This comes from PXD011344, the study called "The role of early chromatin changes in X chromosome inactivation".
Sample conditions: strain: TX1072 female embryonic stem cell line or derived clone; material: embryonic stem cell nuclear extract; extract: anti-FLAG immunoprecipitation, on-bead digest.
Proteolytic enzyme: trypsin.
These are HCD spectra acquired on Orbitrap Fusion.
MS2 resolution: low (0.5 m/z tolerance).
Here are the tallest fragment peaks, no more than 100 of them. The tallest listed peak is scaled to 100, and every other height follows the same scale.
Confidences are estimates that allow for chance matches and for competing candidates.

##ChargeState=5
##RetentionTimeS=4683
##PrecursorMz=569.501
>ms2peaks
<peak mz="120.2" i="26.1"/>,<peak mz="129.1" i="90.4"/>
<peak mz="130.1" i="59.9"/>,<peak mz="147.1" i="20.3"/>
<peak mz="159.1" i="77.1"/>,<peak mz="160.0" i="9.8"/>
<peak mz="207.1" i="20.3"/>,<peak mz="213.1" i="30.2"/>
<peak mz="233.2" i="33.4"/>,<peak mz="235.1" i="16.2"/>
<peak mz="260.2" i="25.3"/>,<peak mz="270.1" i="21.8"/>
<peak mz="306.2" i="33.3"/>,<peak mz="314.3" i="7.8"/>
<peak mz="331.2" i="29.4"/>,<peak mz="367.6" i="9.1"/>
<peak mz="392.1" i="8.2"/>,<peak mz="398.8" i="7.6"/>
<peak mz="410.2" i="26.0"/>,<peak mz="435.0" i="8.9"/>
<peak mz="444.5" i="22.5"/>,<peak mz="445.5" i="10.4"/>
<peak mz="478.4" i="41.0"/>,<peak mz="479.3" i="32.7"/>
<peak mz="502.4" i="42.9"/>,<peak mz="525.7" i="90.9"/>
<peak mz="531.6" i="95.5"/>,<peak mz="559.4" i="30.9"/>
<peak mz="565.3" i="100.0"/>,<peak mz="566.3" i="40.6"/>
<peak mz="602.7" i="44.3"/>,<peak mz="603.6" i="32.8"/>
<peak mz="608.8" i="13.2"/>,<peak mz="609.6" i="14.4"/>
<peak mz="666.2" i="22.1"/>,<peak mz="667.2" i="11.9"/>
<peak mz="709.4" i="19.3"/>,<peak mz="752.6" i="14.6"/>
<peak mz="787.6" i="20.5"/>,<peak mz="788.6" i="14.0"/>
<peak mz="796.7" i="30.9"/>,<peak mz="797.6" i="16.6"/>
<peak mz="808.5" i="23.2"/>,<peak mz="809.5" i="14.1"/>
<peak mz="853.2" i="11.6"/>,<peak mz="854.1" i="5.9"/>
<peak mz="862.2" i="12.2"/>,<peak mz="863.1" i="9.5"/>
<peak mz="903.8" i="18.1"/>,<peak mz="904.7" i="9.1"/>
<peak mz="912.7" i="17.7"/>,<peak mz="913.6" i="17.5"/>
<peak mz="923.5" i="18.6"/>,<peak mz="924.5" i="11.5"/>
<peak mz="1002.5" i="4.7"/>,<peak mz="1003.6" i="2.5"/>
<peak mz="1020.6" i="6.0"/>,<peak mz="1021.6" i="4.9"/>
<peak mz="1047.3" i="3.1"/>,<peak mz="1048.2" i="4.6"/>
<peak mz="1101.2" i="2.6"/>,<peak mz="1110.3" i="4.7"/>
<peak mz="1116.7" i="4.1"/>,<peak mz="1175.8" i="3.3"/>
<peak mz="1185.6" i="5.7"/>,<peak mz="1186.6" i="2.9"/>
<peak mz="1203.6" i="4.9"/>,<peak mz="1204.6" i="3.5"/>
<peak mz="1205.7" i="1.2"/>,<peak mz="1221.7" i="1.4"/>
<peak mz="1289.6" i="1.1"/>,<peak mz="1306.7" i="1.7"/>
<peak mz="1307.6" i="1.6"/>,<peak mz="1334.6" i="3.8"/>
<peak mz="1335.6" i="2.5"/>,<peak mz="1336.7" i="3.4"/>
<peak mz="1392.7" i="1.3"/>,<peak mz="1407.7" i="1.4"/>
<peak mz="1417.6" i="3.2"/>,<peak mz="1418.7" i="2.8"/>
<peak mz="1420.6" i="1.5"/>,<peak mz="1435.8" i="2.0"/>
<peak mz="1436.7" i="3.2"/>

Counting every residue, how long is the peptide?
The peptide has 25 residues.

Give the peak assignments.
y1-H2O+ 129.1
y1+ 147.1
imm W 159.1
a2+ 233.2
y2+ 260.2
y3-NH3+ 314.3
y3+ 331.2
y4+ 478.4
b13+++ 502.4
b14+++ 531.6
y5+ 565.3
y5+ iso1 566.3
b16+++ 608.8
b11++ 666.2
b14-H2O++ 787.6
b14++ 796.7
y7+ 808.5
b16++ 912.7
y8+ 923.5
y8+ iso1 924.5
y9-H2O+ 1002.5
y9-H2O+ iso1 1003.6
y9+ 1020.6
y9+ iso1 1021.6
b19++ 1047.3
b10-H2O+ 1175.8

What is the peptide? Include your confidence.
  FLKPVELRLPHCASMTPDGWSFALK (prob. 0.99)

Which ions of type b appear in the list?
b11, b13, b14, b16 and b19.

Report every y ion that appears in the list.
y1, y2, y3, y4, y5, y7, y8 and y9.